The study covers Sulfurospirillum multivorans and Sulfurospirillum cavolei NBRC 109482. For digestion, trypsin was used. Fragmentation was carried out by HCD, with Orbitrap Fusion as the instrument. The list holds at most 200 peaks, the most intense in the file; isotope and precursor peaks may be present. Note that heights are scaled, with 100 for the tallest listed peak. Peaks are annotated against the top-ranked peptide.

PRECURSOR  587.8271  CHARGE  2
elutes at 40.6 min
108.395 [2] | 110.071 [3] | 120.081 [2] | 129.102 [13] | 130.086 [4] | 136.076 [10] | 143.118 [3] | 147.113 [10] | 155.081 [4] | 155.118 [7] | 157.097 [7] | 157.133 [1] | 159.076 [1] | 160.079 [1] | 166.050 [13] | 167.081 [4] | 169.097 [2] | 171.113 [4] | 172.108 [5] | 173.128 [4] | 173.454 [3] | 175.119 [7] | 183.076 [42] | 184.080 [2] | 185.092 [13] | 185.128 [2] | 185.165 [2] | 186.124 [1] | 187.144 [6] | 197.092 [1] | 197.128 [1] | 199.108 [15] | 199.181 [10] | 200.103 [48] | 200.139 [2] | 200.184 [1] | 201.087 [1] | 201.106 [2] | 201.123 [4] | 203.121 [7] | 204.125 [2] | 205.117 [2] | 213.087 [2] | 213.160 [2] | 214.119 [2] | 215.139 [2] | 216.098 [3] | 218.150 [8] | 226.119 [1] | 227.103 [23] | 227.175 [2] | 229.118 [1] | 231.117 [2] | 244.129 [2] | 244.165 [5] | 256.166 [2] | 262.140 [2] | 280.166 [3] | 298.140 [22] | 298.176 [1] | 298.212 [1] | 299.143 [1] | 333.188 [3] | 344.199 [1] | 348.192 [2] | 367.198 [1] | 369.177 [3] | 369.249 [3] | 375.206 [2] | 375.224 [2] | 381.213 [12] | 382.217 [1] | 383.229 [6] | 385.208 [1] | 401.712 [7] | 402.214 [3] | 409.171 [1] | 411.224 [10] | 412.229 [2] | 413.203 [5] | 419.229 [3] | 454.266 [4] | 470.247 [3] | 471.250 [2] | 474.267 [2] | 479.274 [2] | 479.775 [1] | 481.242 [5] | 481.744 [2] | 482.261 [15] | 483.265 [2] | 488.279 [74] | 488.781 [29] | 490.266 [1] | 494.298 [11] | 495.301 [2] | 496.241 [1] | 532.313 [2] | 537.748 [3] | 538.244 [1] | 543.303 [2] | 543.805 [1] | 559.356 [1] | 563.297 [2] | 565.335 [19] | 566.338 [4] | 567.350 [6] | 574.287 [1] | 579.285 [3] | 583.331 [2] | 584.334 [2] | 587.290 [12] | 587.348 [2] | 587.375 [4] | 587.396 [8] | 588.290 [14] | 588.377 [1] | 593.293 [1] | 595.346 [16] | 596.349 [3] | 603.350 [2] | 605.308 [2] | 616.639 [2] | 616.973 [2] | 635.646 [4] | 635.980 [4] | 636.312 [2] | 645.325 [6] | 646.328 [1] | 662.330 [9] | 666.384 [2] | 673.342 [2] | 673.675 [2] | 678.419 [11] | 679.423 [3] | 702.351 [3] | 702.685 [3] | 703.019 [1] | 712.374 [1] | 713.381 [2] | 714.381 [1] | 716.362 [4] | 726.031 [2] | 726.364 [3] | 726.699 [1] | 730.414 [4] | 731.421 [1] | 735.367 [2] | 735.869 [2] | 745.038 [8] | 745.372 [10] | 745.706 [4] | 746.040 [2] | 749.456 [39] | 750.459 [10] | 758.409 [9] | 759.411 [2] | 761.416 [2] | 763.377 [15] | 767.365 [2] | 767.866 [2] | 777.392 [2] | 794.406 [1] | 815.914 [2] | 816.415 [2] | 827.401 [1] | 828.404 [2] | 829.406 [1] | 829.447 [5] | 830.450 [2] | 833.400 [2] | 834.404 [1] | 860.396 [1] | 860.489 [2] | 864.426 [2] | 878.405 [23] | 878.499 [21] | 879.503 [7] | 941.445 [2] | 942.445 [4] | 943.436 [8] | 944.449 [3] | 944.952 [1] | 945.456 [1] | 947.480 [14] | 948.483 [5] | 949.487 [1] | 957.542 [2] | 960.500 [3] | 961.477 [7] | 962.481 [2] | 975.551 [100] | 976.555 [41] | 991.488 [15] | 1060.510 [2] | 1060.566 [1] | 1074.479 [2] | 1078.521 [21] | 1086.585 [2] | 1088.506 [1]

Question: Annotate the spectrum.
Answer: y1-18 = 129.102; y1-17 = 130.086; Imm-Y = 136.076; y1 = 147.113; internal AI-28 = 157.133; a2 = 172.108; b2-17 = 183.076; b2-17 13C = 184.080; internal AI = 185.128; internal PE-28 = 199.108; b2 = 200.103; y2-18 = 200.139; internal EA = 201.087; y2-17 = 201.123; y2 = 218.150; internal QP = 226.119; internal PE = 227.103; internal AIA = 256.166; internal PEA = 298.140; internal IAL = 298.212; internal PEA 13C = 299.143; internal ALY = 348.192; internal AIAL = 369.249; y3 = 381.213; y3 13C = 382.217; internal EAIA = 385.208; b4-17 = 409.171; internal PEAI = 411.224; internal PEAI 13C = 412.229; internal ALYA = 419.229; y9-18(2+) = 479.274; y9-18(2+) 13C = 479.775; internal PEAIA = 482.261; internal PEAIA 13C = 483.265; y9(2+) = 488.279; y9(2+) 13C = 488.781; y4 = 494.298; y4 13C = 495.301; y10-18(2+) = 543.303; y10-18(2+) 13C = 543.805; y5 = 565.335; y5 13C = 566.338; b6-17 = 593.293; internal PEAIAL = 595.346; internal PEAIAL 13C = 596.349; y6 = 678.419; y6 13C = 679.423; y7 = 749.456; y7 13C = 750.459; y8-18 = 860.489; y8 = 878.499; y8 13C = 879.503; y9-18 = 957.542; y9 = 975.551; y9 13C = 976.555; y10-17 = 1086.585

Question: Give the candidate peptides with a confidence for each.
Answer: AQPEAIALYAK, very high, 99%
Probable second peptide in the scan: VNPSDVMLGSR (2+), giving y1 = 175.119; b2 = 214.119; y5 = 563.297; y7 = 777.392; y8 = 864.426; y9 = 961.477